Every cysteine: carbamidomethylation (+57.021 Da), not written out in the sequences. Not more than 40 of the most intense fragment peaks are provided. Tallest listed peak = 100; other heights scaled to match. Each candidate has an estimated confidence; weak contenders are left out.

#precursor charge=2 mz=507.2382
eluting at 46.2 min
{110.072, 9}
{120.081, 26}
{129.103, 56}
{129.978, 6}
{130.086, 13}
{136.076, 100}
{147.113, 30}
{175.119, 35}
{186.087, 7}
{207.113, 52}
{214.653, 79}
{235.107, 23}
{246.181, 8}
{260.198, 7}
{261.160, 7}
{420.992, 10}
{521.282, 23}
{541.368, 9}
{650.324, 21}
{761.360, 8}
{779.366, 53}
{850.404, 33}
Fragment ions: 175.119 is y1+; 521.282 is y4+; 650.324 is y5+; 779.366 is y6+; 850.404 is y7+; 235.107 is b2+; 761.360 is y6-H2O+; 207.113 is a2+; 120.081 is imm. F; 136.076 is imm. Y
Leading candidate: YAEEFAQR - very strong, 99%
Precursor mass error: +0.4 ppm; Matched intensity: 61%; Source protein: DNA polymerase III subunit alpha (NAMH_1334, B9L5T8); Residues: 722-729; Observed mass: 1012.462 Da; Residues whose order the peaks leave open: F5-Q7

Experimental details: The sample derives from Nautilia sp. PV-1. The study examines how hydrostatic pressure affects protein expression in a piezophilic, thermophilic, chemolithoautotrophic deep-sea vent bacterium. Cells were grown in a high-pressure continuous culture at high pressure (20 MPa) and low pressure, and in low-pressure batch culture, and compared by label-free spectral-counting proteomics with two biological and two technical replicates. Sample details: strain: PV-1; material: cells; genome: NZ_CP026530. enzyme=trypsin. Acquired on Q Exactive HF.